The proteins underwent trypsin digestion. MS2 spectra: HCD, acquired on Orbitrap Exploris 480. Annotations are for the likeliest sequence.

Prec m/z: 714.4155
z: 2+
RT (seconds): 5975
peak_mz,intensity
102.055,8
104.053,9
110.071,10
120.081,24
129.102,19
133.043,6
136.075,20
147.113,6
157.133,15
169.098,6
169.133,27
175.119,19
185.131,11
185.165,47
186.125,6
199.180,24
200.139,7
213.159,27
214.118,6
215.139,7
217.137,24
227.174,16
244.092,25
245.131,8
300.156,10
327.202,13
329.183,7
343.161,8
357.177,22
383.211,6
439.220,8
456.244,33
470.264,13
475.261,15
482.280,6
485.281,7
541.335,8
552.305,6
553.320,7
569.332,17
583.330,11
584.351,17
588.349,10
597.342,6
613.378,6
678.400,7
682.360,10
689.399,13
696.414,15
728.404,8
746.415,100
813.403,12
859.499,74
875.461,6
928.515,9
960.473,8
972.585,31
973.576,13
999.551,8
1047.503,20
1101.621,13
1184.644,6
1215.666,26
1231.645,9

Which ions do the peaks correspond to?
[(175.119, "y1 +R"), (475.261, "y4 +SNV"), (588.349, "y5 +I"), (689.399, "y6 +T"), (746.415, "y7 +G"), (859.499, "y8 +I"), (972.585, "y9 +L"), (1101.621, "y10 +E"), (1215.666, "y11 +N"), (213.159, "b2 +IV"), (327.202, "b3 +N"), (456.244, "b4 +E"), (569.332, "b5 +L"), (728.404, "y7-H2O"), (439.220, "b4-NH3"), (552.305, "b5-NH3"), (185.165, "a2"), (541.335, "a5"), (186.125, "int VN-CO"), (199.180, "int LI-CO"), (214.118, "int VN"), (215.139, "int TI"), (227.174, "int LI"), (244.092, "int NE"), (343.161, "int VNE"), (357.177, "int NEL"), (470.264, "int NELI"), (102.055, "E immonium")]

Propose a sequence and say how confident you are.
IVNELIGTISNVR [almost certain]